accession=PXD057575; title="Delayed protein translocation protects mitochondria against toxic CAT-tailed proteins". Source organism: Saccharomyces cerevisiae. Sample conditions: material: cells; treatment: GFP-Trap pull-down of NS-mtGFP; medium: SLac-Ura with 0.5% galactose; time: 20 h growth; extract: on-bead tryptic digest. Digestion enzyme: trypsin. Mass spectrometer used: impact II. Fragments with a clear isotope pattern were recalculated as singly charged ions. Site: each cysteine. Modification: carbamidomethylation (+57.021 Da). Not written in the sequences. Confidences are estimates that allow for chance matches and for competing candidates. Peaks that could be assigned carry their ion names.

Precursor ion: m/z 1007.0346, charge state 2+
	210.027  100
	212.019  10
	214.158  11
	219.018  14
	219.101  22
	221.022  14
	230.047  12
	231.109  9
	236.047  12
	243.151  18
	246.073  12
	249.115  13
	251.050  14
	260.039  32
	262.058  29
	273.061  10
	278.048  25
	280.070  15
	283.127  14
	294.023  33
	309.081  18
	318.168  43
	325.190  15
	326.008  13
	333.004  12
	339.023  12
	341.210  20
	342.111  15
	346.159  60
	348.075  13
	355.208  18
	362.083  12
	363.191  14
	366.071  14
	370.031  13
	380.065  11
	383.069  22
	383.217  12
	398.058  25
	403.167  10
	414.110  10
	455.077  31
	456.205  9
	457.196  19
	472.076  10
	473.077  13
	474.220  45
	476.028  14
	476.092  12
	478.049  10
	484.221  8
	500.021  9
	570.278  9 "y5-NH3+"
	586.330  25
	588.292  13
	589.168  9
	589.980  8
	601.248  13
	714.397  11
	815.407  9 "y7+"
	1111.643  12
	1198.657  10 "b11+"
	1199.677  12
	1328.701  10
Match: RICSISSLLAPLDATMHK (confidence 60%); or something else (confidence 40%)
Precursor neutral mass: 2012.055 Da